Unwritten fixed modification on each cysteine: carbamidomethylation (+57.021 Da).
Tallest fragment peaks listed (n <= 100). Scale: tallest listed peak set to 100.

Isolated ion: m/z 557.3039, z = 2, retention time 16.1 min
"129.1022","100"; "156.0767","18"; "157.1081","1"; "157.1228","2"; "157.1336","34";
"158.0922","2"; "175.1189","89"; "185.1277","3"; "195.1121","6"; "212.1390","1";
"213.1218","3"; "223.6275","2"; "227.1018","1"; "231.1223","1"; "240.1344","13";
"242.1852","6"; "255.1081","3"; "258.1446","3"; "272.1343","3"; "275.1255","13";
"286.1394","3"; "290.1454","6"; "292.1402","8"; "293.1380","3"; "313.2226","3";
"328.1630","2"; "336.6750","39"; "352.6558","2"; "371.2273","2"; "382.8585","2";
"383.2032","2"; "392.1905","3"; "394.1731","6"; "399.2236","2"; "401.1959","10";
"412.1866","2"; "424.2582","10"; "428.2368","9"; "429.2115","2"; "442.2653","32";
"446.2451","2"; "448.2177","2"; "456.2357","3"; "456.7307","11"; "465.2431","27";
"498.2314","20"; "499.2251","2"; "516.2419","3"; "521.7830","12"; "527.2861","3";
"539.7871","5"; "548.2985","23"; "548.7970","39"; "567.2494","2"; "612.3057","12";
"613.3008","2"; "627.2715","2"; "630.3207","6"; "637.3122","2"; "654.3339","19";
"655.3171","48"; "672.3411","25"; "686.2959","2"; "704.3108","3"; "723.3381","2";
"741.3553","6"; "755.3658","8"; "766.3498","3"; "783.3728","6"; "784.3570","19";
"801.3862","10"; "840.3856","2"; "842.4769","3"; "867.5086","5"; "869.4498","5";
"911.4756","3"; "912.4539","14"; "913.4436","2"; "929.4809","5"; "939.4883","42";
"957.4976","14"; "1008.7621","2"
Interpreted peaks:
175.12: y1+ +R
290.15: y2+ +D
446.25: y3+ +R
672.34: y5+ +PE
336.68: y5++
801.39: y6+ +E
401.20: y6++
929.48: y7+ +K
465.24: y7++
521.78: y8++ +L
185.13: b2+ +AL
313.22: b3+ +K
442.27: b4+ +E
939.49: b8+
157.11: y1-H2O+
158.09: y1-NH3+
272.13: y2-H2O+
428.24: y3-H2O+
654.33: y5-H2O+
655.32: y5-NH3+
328.16: y5-NH3++
783.37: y6-H2O+
784.36: y6-NH3+
392.19: y6-H2O++
911.48: y7-H2O+
912.45: y7-NH3+
456.24: y7-H2O++
456.73: y7-NH3++
424.26: b4-H2O+
213.12: b4-NH3++
157.13: a2+
548.30: parent-H2O++
227.10: int(EP)
240.13: int(KE-H2O)
242.19: int(LK)
258.14: int(KE)
371.23: int(LKE)
383.20: int(PER)
498.23: int(PERD)
First choice: ALKEPERDR
Est. probability: 99%
Modifications: none
Calculated mass: 1112.5938 Da
Mass error: -0.5 ppm
Share of listed intensity explained: 65%
Cleavages seen: 7 of 8
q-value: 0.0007
Neutral mass: 1112.593 Da

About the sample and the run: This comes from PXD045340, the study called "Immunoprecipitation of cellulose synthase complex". The sample analysed here came from Arabidopsis thaliana. Conditions of this sample: material: seedlings; genotype: expressing LTi6b-GFP; treatment: control bait LTi6b-GFP; time: 10 days old; extract: GFP-Trap immunoprecipitation, on-bead trypsin digest. The sample was digested using trypsin. MS2 spectra: HCD, acquired on Q Exactive.